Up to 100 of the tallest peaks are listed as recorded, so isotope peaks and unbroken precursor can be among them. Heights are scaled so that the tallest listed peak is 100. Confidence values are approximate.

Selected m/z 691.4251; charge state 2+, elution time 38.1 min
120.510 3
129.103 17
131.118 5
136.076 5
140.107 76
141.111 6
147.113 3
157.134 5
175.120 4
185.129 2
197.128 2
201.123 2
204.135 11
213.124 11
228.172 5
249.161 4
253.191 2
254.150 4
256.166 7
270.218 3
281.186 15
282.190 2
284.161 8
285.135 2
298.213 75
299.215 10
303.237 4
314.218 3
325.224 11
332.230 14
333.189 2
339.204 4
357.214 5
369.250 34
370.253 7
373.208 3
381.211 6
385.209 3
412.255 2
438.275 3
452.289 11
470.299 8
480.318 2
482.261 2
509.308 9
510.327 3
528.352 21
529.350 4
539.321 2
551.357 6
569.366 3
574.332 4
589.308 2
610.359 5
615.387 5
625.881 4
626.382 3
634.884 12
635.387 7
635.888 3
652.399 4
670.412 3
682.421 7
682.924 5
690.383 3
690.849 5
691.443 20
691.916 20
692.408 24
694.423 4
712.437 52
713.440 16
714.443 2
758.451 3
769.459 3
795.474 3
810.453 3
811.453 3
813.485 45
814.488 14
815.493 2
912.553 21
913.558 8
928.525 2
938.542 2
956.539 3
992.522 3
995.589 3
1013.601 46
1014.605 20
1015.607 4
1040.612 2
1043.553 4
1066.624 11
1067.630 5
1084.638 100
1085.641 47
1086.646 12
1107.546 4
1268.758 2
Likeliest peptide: LK[Propionyl]ATVTPSPVKGK [90%]
Mods: propionylation on K2; Precursor error: +1.2 ppm; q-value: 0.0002; From protein: Nuclear ubiquitous casein and cyclin-dependent kinase substrate 1 (NUCKS1, Q9H1E3); Location: 174-186; Taxon: Homo sapiens; Measured neutral mass: 1380.836 Da; Order not fixed by the main ion series: P9-V10
Peak identities:
129.103	y1-H2O
147.113	y1
197.128	internal PV
201.123	internal TV
204.135	y2
228.172	internal VK
256.166	internal K[Propionyl]A
270.218	a2
281.186	b2-NH3
282.190	b2-NH3 iso1
284.161	internal SPV
298.213	b2
299.215	b2 iso1
314.218	y3-H2O
325.224	internal PVK
332.230	y3
339.204	internal K[Propionyl]AT-H2O
357.214	internal K[Propionyl]AT
369.250	b3
370.253	b3 iso1
373.208	internal ATVT
381.211	internal PSPV
385.209	internal VTPS
412.255	internal SPVK
452.289	b4-H2O
470.299	b4
509.308	internal PSPVK
528.352	y5
529.350	y5 iso1
551.357	b5-H2O
569.366	b5
615.387	y6
625.881	y12-H2O^2
626.382	y12-H2O^2 iso1
634.884	y12^2
635.387	y12^2 iso1
635.888	y12^2 iso2
652.399	b6-H2O
670.412	b6
682.421	parent-H2O^2
682.924	parent-H2O^2 iso1
694.423	y7-H2O
712.437	y7
713.440	y7 iso1
714.443	y7 iso2
795.474	y8-H2O
813.485	y8
814.488	y8 iso1
815.493	y8 iso2
912.553	y9
913.558	y9 iso1
995.589	y10-H2O
1013.601	y10
1014.605	y10 iso1
1015.607	y10 iso2
1066.624	y11-H2O
1067.630	y11-H2O iso1
1084.638	y11
1085.641	y11 iso1
1086.646	y11 iso2
1268.758	y12

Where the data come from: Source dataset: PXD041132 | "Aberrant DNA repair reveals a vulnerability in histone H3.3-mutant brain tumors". The sample derives from Homo sapiens. Protease used: trypsin. Instrument: Q Exactive HF, HCD.